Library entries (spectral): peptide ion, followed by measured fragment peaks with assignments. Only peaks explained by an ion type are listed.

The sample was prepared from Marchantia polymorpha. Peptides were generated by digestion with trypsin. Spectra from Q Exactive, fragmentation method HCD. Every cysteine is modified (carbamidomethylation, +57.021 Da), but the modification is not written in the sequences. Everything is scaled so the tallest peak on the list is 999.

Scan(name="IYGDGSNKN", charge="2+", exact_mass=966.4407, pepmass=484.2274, peaks=[(133.061, 69, "y1"), (136.076, 999, "imm Y"), (221.091, 58, "int YG"), (249.160, 874, "a2"), (261.158, 150, "y2"), (277.156, 134, "b2"), (375.199, 62, "y3"), (519.254, 141, "y5"), (674.279, 139, "y7-NH3"), (691.301, 653, "y7"), (854.359, 241, "y8")])
Probability correct: 99%